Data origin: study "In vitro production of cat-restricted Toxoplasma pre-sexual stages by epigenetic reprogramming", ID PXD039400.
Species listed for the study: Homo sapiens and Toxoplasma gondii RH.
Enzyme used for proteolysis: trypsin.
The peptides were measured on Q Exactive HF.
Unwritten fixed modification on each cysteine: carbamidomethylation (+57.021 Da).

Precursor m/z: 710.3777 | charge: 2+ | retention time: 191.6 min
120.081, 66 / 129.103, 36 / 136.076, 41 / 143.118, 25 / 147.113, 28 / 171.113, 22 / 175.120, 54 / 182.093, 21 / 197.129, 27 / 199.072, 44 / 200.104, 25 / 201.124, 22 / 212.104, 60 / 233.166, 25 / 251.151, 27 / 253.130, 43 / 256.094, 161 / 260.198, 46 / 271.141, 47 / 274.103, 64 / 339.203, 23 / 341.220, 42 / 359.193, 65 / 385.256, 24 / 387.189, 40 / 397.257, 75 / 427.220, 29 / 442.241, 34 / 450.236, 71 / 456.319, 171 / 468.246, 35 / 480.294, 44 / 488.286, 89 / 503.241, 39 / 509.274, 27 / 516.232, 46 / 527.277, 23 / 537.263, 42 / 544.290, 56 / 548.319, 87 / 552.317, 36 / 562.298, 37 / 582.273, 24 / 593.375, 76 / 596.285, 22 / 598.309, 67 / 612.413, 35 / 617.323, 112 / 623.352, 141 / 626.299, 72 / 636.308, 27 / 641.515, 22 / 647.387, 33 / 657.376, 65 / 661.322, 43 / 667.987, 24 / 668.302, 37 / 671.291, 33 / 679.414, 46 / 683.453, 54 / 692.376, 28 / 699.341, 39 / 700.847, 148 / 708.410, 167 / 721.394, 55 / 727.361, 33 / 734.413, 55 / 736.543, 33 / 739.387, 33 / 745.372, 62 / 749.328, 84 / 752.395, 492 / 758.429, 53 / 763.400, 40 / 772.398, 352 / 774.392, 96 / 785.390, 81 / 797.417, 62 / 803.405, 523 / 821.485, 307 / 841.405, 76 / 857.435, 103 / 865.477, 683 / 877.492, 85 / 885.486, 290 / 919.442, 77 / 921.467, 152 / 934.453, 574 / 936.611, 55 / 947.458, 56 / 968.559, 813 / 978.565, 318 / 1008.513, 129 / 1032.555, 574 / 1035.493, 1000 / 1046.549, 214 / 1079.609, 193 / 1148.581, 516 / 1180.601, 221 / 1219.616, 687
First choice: GEGPTLIEALTYR
Confidence in the match: fairly confident
Other possibilities: none found
PTMs: none | Theoretical neutral mass: 1418.7405 Da | Error: +0.2 ppm | Bonds covered: 7 of 12 | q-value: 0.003 | Source protein: Pyruvate dehydrogenase E1 component subunit alpha (BN1205_006220, B9QC91) | Residues: 487-499 | Species: Toxoplasma gondii
Peaks accounted for:
- immonium Y, 136.076
- y1, 175.120
- b6-H2O, 537.263
- y4, 552.317
- y5, 623.352
- y6, 752.395
- b8, 797.417
- y7, 865.477
- y8, 978.565
- y9, 1079.609
Probable second peptide in the scan: DTGIFLDLM[Oxidation]HLK, 2+, precursor 709.87. Ions: y1 147.113, y2 260.198, b3 274.103, b4 387.189, y3 397.257, y4 544.290, y5 657.376, y7 885.486, y8 1032.555